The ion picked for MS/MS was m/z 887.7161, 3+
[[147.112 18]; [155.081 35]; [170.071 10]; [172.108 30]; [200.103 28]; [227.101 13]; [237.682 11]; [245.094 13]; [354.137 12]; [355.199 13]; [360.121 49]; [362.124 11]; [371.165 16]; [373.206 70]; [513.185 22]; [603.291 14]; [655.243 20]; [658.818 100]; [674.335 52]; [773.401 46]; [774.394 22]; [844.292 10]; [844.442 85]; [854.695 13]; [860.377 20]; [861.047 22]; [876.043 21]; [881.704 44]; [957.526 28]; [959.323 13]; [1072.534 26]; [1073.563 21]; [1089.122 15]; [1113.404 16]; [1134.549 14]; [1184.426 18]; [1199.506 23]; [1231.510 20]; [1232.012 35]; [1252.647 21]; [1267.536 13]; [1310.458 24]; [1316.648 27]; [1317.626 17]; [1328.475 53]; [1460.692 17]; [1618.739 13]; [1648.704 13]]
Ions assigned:
147.11 → y1 +K
373.21 → y3 +PE
603.29 → y5 +TE
674.34 → y6 +A
773.40 → y7 +V
844.44 → y8 +A
957.53 → y9 +I
1072.53 → y10 +D
1316.65 → y12 +PM[+15.9949]
658.82 → y12(2+)
1460.69 → y14 +GS
1618.74 → y16 +SA
1231.51 → y25(2+)
200.10 → b2 +QA
371.17 → b5 +GGG
355.20 → y3-18
354.14 → b5-17
513.19 → b6-18
1113.40 → b12-17
1184.43 → b13-17
1328.48 → b15-17
844.29 → b18-17(2+)
172.11 → a2
881.70 → p-18(3+)
227.10 → EP internal
245.09 → PM[+15.9949] internal
360.12 → PM[+15.9949]D internal
1232.01 → y25(2+) isotope
Leading candidate: QAGGGC[+57.0215]GC[+57.0215]SHASAGSPM[+15.9949]DIAVATEPEK
Probability correct: 99%
Modifications: carbamidomethylation on C6, carbamidomethylation on C8 and oxidation on M17; Calculated mass: 2660.1265 Da; Intensity explained: 71%; Backbone bonds with an ion: 13 of 26; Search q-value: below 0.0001; Species: Caenorhabditis elegans; Precursor neutral mass: 2660.126 Da; Residues the ladder does not order: Q1-A2, C6-A11, S12-A13, G14-S15, P16-M17, T23-E24, P25-E26

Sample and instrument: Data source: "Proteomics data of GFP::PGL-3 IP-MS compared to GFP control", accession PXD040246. The sample is from Caenorhabditis elegans. Enzymatic digestion was performed using trypsin. Mass spectrometer Orbitrap Exploris 480, fragmentation HCD.